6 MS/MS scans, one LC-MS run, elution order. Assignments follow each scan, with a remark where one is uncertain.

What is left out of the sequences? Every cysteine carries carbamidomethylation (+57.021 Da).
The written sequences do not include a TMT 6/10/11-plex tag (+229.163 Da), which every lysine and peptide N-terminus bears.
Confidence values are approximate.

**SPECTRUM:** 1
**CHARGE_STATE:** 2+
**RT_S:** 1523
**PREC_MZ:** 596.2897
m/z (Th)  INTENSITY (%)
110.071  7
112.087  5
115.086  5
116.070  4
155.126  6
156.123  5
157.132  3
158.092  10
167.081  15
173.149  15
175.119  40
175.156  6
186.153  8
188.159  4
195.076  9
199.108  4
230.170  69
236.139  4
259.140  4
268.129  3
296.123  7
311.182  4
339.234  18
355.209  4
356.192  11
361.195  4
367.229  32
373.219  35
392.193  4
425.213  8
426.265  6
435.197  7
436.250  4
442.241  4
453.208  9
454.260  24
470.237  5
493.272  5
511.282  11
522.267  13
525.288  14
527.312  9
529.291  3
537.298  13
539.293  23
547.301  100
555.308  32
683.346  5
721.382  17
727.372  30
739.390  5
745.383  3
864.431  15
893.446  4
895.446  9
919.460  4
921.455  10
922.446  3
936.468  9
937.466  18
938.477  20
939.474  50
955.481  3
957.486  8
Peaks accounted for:
m/z 175.119: y1
m/z 373.219: y3
m/z 367.229: b1
m/z 454.260: b2
m/z 555.308: b3
m/z 158.092: y1-NH3
m/z 259.140: y2-NH3
m/z 355.209: y3-H2O
m/z 356.192: y3-NH3
m/z 442.241: y4-H3PO4
m/z 539.293: y5-H3PO4
m/z 727.372: y7-H3PO4
m/z 436.250: b2-H2O
m/z 537.298: b3-H2O
m/z 721.382: b5-H3PO4
m/z 361.195: b5-H3PO4²⁺
m/z 339.234: a1
m/z 426.265: a2
m/z 527.312: a3
m/z 547.301: p-H3PO4²⁺
m/z 199.108: internal TP
m/z 110.071: imm H
m/z 112.087: imm R-NH3
m/z 230.170: cleaved tag
Peptide: HSTPS[+79.9663]PTR, probability 99%
Source protein: E3 SUMO-protein ligase RanBP2 (RANBP2, P49792)
Measured neutral mass: 1190.565 Da

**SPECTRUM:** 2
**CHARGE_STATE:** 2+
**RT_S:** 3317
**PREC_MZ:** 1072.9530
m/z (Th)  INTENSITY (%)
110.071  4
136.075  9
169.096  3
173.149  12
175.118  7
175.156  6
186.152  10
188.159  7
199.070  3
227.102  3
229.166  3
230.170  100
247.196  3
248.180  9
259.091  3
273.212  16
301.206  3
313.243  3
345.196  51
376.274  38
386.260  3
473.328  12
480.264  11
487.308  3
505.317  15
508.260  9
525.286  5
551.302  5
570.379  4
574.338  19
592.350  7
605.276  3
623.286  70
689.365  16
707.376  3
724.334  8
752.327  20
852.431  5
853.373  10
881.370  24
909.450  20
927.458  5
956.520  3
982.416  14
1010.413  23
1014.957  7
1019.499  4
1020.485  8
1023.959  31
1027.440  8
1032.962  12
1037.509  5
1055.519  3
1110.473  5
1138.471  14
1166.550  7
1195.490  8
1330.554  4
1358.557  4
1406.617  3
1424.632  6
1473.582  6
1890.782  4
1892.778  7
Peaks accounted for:
m/z 376.274: y1
m/z 505.317: y2
m/z 345.196: b1
m/z 508.260: b2
m/z 623.286: b3
m/z 752.327: b4
m/z 881.370: b5
m/z 1010.413: b6
m/z 1138.471: b7
m/z 1195.490: b8
m/z 1358.557: b9
m/z 1473.582: b10
m/z 487.308: y2-H2O
m/z 574.338: y3-H3PO4
m/z 689.365: y4-H3PO4
m/z 852.431: y5-H3PO4
m/z 909.450: y6-H3PO4
m/z 1037.509: y7-H3PO4
m/z 1166.550: y8-H3PO4
m/z 1424.632: y10-H3PO4
m/z 605.276: b3-H2O
m/z 480.264: a2
m/z 724.334: a4
m/z 853.373: a5
m/z 982.416: a6
m/z 1110.473: a7
m/z 1330.554: a9
m/z 1023.959: p-H3PO4²⁺
m/z 259.091: internal EE
m/z 136.075: imm Y
m/z 230.170: cleaved tag
Peptide: DYDEEEQGYDS[+79.9663]EK, probability 99%
Source protein: Serine/arginine-rich splicing factor 11 (SRSF11, Q05519)
Measured neutral mass: 2143.891 Da

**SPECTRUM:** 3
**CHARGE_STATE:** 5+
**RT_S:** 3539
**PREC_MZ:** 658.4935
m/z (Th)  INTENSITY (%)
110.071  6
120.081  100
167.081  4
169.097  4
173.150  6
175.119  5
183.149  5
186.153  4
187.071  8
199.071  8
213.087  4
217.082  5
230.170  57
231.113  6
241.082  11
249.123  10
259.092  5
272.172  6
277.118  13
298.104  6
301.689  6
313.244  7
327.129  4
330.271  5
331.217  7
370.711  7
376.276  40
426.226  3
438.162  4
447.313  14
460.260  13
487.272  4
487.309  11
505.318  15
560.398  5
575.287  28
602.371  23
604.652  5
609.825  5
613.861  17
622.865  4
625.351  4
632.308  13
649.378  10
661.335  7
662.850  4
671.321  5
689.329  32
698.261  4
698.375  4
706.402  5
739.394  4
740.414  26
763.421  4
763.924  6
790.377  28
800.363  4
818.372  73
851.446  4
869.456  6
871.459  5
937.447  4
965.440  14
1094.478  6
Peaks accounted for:
m/z 376.276: y1
m/z 505.318: y2
m/z 602.371: y3
m/z 301.689: y3²⁺
m/z 331.217: b1
m/z 460.260: b2
m/z 575.287: b3
m/z 632.308: b4
m/z 689.329: b5
m/z 818.372: b6
m/z 965.440: b7
m/z 1094.478: b8
m/z 487.309: y2-H2O
m/z 662.850: y7-H3PO4²⁺
m/z 671.321: b5-H2O
m/z 800.363: b6-H2O
m/z 661.335: a5
m/z 790.377: a6
m/z 937.447: a7
m/z 187.071: internal GE
m/z 199.071: internal SE-H2O
m/z 217.082: internal SE
m/z 241.082: internal EE-H2O
m/z 249.123: internal EF-CO
m/z 259.092: internal EE
m/z 277.118: internal EF
m/z 120.081: imm F
m/z 230.170: cleaved tag
Peptide: TEDGGEFEEGASENNAKES[+79.9663]S[+79.9663]PEK, probability 70%; alternatively TEDGGEFEEGAS[+79.9663]ENNAKESS[+79.9663]PEK, probability 20%; alternatively TEDGGEFEEGAS[+79.9663]ENNAKES[+79.9663]SPEK, probability 5%
The fragments leave the site open.
Source protein: 17S U2 SnRNP complex component HTATSF1 (HTATSF1, O43719)
Measured neutral mass: 3287.431 Da

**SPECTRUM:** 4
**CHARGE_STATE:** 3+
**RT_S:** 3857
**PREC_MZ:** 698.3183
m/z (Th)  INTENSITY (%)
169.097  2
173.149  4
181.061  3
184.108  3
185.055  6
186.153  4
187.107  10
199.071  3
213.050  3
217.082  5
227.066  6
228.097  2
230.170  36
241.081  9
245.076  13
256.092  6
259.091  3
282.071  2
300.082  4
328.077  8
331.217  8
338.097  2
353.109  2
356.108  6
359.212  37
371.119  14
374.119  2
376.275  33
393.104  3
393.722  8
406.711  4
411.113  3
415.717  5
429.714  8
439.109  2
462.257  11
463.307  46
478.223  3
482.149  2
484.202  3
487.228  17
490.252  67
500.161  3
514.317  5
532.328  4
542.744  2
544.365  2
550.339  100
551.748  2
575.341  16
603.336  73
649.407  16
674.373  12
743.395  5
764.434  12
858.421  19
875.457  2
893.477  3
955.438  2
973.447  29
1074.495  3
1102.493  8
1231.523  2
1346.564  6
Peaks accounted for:
m/z 376.275: y1
m/z 463.307: y2
m/z 550.339: y3
m/z 649.407: y4
m/z 764.434: y5
m/z 893.477: y6
m/z 359.212: b1
m/z 490.252: b2
m/z 603.336: b3
m/z 674.373: b4
m/z 532.328: y3-H2O
m/z 743.395: b5-H3PO4
m/z 858.421: b6-H3PO4
m/z 973.447: b7-H3PO4
m/z 1102.493: b8-H3PO4
m/z 1231.523: b9-H3PO4
m/z 1346.564: b10-H3PO4
m/z 331.217: a1
m/z 462.257: a2
m/z 575.341: a3
m/z 169.097: internal VS-H2O
m/z 187.107: internal VS
m/z 217.082: internal DE-CO
m/z 227.066: internal DE-H2O
m/z 241.081: internal EE-H2O
m/z 245.076: internal DE
m/z 259.091: internal EE
m/z 356.108: internal DEE-H2O
m/z 374.119: internal DEE
m/z 230.170: cleaved tag
Peptide: EMLAS[+79.9663]DDEEDVSSK, probability 99%
Source protein: Nexilin (NEXN, Q0ZGT2)
Measured neutral mass: 2091.933 Da

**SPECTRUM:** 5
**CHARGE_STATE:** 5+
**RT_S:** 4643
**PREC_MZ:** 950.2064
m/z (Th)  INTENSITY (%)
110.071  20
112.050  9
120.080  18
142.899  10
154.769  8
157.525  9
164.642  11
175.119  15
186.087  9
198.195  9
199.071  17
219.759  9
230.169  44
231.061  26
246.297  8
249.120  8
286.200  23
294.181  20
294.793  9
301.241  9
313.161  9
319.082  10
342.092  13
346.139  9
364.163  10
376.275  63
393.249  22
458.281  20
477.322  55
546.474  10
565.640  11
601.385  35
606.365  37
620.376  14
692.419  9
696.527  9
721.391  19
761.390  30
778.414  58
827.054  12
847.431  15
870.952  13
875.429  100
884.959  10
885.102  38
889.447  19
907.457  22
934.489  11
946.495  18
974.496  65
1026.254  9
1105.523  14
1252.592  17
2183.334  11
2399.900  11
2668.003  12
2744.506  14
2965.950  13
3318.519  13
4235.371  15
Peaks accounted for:
m/z 376.275: y1
m/z 477.322: y2
m/z 606.365: y3
m/z 721.391: y4
m/z 778.414: y5
m/z 907.457: y6
m/z 458.281: b2
m/z 761.390: b5
m/z 875.429: b6
m/z 974.496: b7
m/z 889.447: y6-H2O
m/z 1105.523: y8-H3PO4
m/z 1252.592: y9-H3PO4
m/z 884.959: b15-H3PO4²⁺
m/z 934.489: b16-H3PO4²⁺
m/z 301.241: a1
m/z 847.431: a6
m/z 186.087: internal NA
m/z 231.061: internal DD
m/z 294.181: internal PPV
m/z 393.249: internal PPVV
m/z 620.376: internal PPVVIN
m/z 110.071: imm H
m/z 120.080: imm F
m/z 230.169: cleaved tag
Peptide: VESSENVPS[+79.9663]PTHPPVVINAADDDEDDDDQFS[+79.9663]EEGDETK, probability 80%; alternatively VESSENVPSPT[+79.9663]HPPVVINAADDDEDDDDQFS[+79.9663]EEGDETK, probability 10%
The fragments leave the site open.
Source protein: Zinc finger CCCH domain-containing protein 11A (ZC3H11A, O75152)
Measured neutral mass: 4745.996 Da

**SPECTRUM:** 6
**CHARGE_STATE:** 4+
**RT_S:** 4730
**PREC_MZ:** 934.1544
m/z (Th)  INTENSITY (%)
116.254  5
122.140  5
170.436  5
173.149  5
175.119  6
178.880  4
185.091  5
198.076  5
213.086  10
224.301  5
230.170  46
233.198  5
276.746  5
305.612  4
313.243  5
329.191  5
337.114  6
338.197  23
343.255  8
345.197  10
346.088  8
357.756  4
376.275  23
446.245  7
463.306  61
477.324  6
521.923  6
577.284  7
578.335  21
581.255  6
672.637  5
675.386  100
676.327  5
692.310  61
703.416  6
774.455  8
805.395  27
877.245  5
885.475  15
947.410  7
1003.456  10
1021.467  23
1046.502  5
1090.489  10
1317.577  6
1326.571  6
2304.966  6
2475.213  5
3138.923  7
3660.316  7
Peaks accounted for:
m/z 376.275: y1
m/z 463.306: y2
m/z 578.335: y3
m/z 675.386: y4
m/z 338.197: y4²⁺
m/z 774.455: y5
m/z 345.197: b1
m/z 446.245: b2
m/z 577.284: b3
m/z 692.310: b4
m/z 805.395: b5
m/z 1021.467: b7
m/z 329.191: y4-H2O²⁺
m/z 1003.456: b7-H2O
m/z 1090.489: b8-H3PO4
m/z 185.091: internal PD-CO
m/z 213.086: internal PD
m/z 346.088: internal DDD
m/z 230.170: cleaved tag
Peptide: DTMDLESS[+79.9663]S[+79.9663]SEEEKEDDDDALVPDSK, probability 30%; alternatively DTMDLESS[+79.9663]SS[+79.9663]EEEKEDDDDALVPDSK, probability 30%; alternatively DTMDLESSS[+79.9663]S[+79.9663]EEEKEDDDDALVPDSK, probability 25%; alternatively something unlisted, probability 15%
The fragments leave the site open.
Source protein: Transport and Golgi organization protein 1 homolog (MIA3, Q5JRA6)
Measured neutral mass: 3732.588 Da

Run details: Sample: Homo sapiens. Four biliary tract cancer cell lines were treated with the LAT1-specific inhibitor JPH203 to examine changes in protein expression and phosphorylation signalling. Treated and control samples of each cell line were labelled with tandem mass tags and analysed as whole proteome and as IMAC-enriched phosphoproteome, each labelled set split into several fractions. Sample details: strain: HuCCT1; material: biliary tract cancer cells; extract: IMAC phosphopeptide enrichment. Proteolytic enzyme: trypsin. Spectra were acquired on Q Exactive.